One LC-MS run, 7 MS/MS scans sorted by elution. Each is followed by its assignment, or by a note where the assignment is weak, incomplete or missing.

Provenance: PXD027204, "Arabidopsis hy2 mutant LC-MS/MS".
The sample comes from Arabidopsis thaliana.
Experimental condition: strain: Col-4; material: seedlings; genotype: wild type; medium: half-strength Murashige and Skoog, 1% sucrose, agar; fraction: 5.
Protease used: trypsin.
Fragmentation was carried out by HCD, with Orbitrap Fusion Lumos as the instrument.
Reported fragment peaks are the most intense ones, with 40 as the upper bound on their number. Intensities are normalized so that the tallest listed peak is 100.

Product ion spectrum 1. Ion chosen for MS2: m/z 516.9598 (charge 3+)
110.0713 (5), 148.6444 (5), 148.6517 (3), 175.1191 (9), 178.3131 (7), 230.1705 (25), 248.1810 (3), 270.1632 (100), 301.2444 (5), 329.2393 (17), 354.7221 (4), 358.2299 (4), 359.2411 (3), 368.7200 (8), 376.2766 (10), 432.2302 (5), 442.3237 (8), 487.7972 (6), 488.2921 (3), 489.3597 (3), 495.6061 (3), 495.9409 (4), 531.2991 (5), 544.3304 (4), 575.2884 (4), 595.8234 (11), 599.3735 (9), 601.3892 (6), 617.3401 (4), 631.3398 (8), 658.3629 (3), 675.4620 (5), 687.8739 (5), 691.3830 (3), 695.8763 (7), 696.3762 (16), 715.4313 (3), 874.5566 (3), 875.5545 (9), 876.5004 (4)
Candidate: (tmt)-ETDK(tmt)EEALR
Estimated probability: 70%
Also possible: none of these (prob. 30%)
Peak identities: 175.12 -> y1 | 230.17 -> intact tag | 359.24 -> y3 | 487.80 -> y6^2 | 531.30 -> b5^2 | 575.29 -> b3 | 595.82 -> b6^2 | 631.34 -> b7^2

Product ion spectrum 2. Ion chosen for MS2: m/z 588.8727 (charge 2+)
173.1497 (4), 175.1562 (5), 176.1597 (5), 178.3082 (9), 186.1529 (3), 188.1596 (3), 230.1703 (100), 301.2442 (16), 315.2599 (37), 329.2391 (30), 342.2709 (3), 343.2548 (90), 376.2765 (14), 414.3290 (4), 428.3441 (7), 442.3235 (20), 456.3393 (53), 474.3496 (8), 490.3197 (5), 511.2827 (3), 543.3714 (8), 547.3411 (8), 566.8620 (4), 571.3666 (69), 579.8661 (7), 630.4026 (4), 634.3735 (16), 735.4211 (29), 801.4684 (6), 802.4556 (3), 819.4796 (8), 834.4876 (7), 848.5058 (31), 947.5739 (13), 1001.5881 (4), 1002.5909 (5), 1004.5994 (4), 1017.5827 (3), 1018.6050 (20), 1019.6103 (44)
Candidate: (tmt)-VLTSGNK(tmt)
Estimated probability: 95%
Molecular formula: C46[13C]8H95N11[15N]2O15
Peak identities: 230.17 -> intact tag | 301.24 -> a1 | 329.24 -> b1 | 376.28 -> y1 | 414.33 -> a2 | 442.32 -> b2 | 490.32 -> y2 | 543.37 -> b3 | 547.34 -> y3 | 579.87 -> precursor-18^2 | 630.40 -> b4 | 634.37 -> y4 | 735.42 -> y5 | 801.47 -> b6 | 848.51 -> y6

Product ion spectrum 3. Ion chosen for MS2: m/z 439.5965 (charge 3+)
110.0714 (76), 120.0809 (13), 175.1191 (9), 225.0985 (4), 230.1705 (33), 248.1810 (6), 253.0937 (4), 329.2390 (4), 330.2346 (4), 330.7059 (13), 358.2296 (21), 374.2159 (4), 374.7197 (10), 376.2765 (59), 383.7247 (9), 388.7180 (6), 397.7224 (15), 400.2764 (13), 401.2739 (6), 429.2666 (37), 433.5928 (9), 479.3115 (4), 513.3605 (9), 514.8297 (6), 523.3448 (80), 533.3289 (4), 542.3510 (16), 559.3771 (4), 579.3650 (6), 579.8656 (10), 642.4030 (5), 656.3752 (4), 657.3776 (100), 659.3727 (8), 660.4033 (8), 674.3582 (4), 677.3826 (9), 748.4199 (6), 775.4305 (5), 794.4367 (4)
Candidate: not identified

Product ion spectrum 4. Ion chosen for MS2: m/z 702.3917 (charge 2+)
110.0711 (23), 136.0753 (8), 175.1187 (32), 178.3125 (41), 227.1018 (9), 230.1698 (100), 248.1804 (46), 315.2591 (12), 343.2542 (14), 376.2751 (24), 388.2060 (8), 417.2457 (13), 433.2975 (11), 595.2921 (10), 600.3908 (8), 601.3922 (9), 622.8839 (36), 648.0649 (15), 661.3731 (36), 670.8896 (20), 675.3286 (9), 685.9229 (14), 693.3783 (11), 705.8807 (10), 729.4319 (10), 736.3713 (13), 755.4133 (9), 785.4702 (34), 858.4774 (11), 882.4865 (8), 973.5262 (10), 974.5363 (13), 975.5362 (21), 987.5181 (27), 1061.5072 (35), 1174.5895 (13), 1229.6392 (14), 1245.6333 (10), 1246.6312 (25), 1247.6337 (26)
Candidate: (tmt)-LRETEEEIR
Estimated probability: 30%
Also possible: none of these (prob. 70%)
Peak identities: 175.12 -> y1 | 315.26 -> a1 | 343.25 -> b1 | 417.25 -> y3 | 600.39 -> a3 | 675.33 -> y5 | 693.38 -> precursor-18^2 | 729.43 -> b4 | 858.48 -> b5 | 987.52 -> b6 | 1061.51 -> y8 | 1229.64 -> b8

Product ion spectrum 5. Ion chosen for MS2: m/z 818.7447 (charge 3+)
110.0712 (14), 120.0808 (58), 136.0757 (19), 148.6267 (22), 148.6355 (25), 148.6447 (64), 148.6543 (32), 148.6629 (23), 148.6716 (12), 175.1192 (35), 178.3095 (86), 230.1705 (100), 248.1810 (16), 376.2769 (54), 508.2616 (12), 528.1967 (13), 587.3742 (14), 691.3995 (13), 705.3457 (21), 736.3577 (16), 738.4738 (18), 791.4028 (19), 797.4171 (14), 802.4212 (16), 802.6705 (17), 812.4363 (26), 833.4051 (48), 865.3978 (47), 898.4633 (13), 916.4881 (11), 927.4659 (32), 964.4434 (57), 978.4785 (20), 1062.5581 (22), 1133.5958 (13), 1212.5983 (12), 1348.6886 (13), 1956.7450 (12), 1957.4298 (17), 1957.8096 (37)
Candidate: (tmt)-DYPMELQSQAFEQVSLSPR
Estimated probability: 90%
Molecular formula: C105[13C]4H169N26[15N]O35S
Peak identities: 120.08 -> immonium F | 136.08 -> immonium Y | 175.12 -> y1 | 230.17 -> intact tag | 508.26 -> b2 | 736.36 -> b4 | 865.40 -> b5 | 898.46 -> y8-17 | 978.48 -> b6 | 1062.56 -> y9 | 1133.60 -> y10 | 1348.69 -> y12

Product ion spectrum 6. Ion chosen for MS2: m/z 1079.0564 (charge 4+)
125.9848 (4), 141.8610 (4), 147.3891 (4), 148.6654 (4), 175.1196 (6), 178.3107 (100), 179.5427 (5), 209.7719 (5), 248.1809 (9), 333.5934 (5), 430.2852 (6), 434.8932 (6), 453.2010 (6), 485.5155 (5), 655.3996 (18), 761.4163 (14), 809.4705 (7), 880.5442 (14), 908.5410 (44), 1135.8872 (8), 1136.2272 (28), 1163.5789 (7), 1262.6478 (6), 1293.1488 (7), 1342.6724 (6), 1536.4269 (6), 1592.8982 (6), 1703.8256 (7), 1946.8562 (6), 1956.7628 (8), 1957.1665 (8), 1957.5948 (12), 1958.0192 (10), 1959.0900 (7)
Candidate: not identified

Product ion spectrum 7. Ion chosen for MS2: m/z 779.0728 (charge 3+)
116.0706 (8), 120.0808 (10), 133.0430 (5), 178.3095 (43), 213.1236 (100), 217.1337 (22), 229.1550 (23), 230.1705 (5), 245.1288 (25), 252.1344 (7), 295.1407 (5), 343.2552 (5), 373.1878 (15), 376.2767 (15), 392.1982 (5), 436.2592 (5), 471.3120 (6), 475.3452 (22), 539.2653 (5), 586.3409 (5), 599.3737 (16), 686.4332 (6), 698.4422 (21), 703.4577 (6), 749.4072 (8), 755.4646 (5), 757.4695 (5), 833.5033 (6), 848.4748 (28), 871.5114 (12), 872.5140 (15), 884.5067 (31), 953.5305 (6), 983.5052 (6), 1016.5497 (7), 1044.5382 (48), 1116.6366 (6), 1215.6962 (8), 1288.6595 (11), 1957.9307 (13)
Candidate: not identified